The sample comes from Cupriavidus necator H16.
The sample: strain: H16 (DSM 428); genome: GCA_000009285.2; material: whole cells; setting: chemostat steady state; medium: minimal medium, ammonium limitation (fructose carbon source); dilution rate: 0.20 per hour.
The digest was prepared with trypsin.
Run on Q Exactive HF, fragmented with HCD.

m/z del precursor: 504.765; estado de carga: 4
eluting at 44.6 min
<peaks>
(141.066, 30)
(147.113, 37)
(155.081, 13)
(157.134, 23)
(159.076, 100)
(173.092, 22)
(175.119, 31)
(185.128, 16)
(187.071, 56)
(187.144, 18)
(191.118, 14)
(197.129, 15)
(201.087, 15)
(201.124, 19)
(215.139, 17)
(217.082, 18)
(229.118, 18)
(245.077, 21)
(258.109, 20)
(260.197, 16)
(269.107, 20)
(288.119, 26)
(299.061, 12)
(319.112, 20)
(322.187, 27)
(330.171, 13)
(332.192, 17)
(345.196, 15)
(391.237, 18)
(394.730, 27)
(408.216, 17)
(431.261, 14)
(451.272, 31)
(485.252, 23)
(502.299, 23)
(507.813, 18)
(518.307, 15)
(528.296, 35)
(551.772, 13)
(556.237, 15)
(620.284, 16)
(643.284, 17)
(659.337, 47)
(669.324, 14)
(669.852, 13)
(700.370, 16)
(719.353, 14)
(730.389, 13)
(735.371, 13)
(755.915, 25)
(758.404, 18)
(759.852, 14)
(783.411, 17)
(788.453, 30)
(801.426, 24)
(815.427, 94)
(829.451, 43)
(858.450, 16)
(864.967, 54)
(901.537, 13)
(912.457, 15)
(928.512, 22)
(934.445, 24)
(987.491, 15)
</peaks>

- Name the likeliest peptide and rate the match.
  TGEAFERPVTLGVMHMLK
Estimated probability: 99%

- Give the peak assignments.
  141.07 b2-H2O
147.11 y1
159.08 b2
173.09 internal-EA-CO
187.07 internal-GE
187.14 internal-TL-CO
197.13 internal-PV
201.09 internal-EA
201.12 internal-VT
215.14 internal-TL
258.11 internal-GEA
260.20 y2
269.11 internal-MH
288.12 b3
330.17 y5++
391.24 y3
408.22 y7++
528.30 y4
659.34 y5
755.92 y13++
758.40 y6
815.43 y7
829.45 y14++
864.97 y15++
928.51 y8
987.49 b9

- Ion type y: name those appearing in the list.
  y1, y2, y3, y4, y5, y6, y7, y8, y13, y14 and y15.

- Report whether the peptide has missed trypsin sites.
  No missed cleavages.